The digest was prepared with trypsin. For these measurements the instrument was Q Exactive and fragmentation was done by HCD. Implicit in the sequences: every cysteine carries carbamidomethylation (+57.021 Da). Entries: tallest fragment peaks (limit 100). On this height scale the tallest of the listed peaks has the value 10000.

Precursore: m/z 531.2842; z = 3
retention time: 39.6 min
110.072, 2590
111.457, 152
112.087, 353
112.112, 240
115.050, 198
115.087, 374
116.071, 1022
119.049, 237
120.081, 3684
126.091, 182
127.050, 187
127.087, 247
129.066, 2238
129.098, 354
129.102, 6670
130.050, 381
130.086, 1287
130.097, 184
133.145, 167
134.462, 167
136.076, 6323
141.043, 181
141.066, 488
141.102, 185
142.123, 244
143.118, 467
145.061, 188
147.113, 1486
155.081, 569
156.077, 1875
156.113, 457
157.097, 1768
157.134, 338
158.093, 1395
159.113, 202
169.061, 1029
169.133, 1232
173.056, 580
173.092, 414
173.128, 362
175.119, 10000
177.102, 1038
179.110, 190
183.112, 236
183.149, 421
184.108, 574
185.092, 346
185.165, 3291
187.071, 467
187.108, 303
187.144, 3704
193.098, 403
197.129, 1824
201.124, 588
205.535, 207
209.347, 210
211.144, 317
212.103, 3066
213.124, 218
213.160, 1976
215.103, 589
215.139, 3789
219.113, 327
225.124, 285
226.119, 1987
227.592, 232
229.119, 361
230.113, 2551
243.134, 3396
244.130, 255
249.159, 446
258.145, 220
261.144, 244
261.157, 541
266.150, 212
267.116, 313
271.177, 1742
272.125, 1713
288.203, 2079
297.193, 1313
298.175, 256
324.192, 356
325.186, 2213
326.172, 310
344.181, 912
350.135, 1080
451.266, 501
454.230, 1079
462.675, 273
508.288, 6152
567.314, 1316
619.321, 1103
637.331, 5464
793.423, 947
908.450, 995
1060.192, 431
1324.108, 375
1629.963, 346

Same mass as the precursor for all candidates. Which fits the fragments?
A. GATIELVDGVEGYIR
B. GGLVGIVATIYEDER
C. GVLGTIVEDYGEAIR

A, which is GATIELVDGVEGYIR.

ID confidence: 99%
Peak annotations: imm. R-NH3 = 112.087 | b2 = 129.066 | GV-CO internal = 129.102 | imm. Y = 136.076 | DG-CO internal = 145.061 | AT-H2O internal = 155.081 | GV internal = 157.097 | y1-NH3 = 158.093 | EG-H2O internal = 169.061 | DG internal = 173.056 | AT internal = 173.092 | y1 = 175.119 | LV-CO internal = 185.165 | EG internal = 187.071 | VD-CO internal = 187.108 | TI-CO internal = 187.144 | TI-H2O internal = 197.129 | VE-CO internal = 201.124 | b3-H2O = 212.103 | LV internal = 213.160 | VD internal = 215.103 | TI internal = 215.139 | IE-H2O internal = 225.124 | VE internal = 229.119 | b3 = 230.113 | IE internal = 243.134 | y2-NH3 = 271.177 | VDG internal = 272.125 | y2 = 288.203 | b4-H2O = 325.186 | TIE-H2O internal = 326.172 | TIE internal = 344.181 | EGY internal = 350.135 | y3 = 451.266 | b5-H2O = 454.230 | y4 = 508.288 | b6-H2O = 567.314 | y5-H2O = 619.321 | y5 = 637.331 | y7 = 793.423 | y8 = 908.450